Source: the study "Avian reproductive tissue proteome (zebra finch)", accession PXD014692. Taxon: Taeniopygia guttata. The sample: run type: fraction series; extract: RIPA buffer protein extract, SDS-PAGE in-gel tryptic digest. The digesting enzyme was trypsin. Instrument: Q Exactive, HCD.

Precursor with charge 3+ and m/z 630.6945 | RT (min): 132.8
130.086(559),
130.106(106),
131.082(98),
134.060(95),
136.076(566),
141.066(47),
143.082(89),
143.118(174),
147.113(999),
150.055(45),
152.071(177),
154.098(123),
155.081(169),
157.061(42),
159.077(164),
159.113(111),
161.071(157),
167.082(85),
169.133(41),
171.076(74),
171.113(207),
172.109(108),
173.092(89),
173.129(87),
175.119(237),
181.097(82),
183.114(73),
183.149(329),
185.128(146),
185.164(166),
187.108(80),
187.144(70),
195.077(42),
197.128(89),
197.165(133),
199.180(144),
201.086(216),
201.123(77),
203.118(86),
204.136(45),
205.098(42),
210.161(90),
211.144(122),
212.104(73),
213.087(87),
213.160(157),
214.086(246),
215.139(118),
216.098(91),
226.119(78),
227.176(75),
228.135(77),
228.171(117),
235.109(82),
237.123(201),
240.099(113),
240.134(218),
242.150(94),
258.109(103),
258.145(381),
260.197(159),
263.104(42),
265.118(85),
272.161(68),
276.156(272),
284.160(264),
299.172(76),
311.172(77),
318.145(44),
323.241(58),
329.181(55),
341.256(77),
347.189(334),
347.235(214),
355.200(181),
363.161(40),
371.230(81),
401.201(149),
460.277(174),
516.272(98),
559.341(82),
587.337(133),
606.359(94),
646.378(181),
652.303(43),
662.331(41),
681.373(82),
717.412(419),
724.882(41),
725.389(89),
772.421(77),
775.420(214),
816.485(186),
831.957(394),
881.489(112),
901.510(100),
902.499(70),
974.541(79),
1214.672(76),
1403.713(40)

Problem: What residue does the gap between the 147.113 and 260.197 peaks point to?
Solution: Between the peaks lies a gap of 113.084, matching leucine or isoleucine (L/I), for which the residue mass is 113.084.

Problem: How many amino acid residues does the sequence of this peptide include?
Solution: The peptide has 17 residues.

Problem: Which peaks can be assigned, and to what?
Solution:
y1-NH3: 130.086
y1: 147.113
b2-H2O: 210.161
b2-NH3: 211.144
b2: 228.171
int GEA-H2O: 240.099
int GEA: 258.109
y2: 260.197
b3-H2O: 323.241
b3: 341.256
y12^2: 681.373
y13^2: 724.882
y14^2: 775.420
y15^2: 831.957
y16^2: 881.489
y11: 1214.672

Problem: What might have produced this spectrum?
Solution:
1. KVLTSFGEAIKNLDNLK: confident, 99%